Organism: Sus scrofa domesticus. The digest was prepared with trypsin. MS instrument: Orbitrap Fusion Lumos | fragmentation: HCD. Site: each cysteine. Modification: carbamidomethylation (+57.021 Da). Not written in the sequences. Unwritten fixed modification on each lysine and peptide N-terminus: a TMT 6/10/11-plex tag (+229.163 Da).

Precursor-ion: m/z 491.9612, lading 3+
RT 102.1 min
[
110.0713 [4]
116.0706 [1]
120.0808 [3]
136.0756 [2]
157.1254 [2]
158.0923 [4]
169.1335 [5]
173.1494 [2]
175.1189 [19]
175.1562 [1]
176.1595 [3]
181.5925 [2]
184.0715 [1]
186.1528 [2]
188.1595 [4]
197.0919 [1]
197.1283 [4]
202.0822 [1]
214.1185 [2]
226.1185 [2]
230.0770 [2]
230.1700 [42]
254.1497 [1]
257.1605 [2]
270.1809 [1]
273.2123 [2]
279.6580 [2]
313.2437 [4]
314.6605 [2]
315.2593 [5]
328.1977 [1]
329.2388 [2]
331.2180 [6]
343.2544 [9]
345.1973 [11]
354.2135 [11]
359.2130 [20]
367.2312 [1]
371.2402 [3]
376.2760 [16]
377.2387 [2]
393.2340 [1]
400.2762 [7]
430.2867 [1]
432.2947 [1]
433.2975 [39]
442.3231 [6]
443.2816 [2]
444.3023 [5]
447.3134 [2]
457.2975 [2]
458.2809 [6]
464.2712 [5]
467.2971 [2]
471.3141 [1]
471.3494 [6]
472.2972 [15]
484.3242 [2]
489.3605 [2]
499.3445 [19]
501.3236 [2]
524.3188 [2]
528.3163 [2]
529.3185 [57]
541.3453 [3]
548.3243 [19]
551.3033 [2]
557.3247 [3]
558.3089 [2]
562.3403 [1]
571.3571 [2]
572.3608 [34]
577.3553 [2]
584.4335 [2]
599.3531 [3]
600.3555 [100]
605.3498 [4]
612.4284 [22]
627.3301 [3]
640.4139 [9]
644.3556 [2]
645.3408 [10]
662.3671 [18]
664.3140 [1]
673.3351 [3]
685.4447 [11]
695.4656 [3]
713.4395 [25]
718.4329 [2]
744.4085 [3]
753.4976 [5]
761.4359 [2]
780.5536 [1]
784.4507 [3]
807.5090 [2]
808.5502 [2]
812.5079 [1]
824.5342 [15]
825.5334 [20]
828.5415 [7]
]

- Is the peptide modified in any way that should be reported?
  No, nothing to report.

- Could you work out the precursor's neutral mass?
  1472.862 Da, from (m/z − 1.00728) × 3.

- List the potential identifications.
  * EIGAIVNDGK: 99%

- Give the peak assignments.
  b4 600.36
b3 529.32
whole tag 230.17
y2 433.30
a4 572.36
b5 713.44
b1 359.21
y3 548.32
y4 662.37
y1 376.28
b2 472.30
a5 685.44
y4-NH3 645.34
a1 331.22
a2 444.30
y5-NH3 744.41
y5 761.44
a3 501.32
internal-VN 214.12
internal-ND 230.08
y4-H2O 644.36
internal-ND-CO 202.08
b6 812.51

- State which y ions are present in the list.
  y1, y2, y3, y4 and y5.

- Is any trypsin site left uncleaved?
  No site was missed.

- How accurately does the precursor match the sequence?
  Using the theoretical m/z of 491.9608, one obtains an error of +0.9 ppm.

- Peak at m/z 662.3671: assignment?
  m/z 662.3671 is due to y4, that is, the last 4 residues (NDGK), charge 1+.